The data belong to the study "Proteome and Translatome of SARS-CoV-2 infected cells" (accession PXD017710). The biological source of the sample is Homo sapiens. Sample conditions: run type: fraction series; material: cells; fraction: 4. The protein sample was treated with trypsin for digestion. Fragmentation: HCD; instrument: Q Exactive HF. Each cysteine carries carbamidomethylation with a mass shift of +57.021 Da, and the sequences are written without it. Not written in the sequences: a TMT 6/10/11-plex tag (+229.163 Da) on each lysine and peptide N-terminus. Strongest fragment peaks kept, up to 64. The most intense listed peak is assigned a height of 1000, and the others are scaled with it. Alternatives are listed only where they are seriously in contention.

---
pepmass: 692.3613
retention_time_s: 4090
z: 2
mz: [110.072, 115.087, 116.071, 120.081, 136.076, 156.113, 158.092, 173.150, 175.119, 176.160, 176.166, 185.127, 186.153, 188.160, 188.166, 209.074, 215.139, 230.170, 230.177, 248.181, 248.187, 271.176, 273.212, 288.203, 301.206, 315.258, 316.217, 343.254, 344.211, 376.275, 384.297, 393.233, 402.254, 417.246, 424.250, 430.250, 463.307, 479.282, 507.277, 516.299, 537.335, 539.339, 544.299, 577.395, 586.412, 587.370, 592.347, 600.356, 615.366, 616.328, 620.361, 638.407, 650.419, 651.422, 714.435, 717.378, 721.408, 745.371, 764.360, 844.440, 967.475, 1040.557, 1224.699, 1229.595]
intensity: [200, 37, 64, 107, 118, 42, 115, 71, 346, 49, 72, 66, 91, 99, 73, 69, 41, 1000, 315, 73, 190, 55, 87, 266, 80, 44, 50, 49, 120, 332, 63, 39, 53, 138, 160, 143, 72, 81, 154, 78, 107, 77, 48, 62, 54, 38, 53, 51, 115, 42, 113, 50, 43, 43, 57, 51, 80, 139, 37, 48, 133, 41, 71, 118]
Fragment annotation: 136.076 immonium Y; 158.092 y1-NH3; 175.119 y1; 230.170 intact tag; 271.176 y2-NH3; 288.203 y2; 316.217 a1; 344.211 b1; 417.246 y3; 479.282 a2; 507.277 b2; 620.361 b3; 721.408 b4; 764.360 y6; 967.475 b6
Hits:
1. NYITMDELR 0.99
Formula: C57[13C]4H99N14[15N]O19S | Theoretical neutral mass: 1382.7067 Da | Intensity explained: 40% | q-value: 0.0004 | Protein match: Alpha-actinin-1 (ACTN1, P12814) | Neutral mass: 1382.708 Da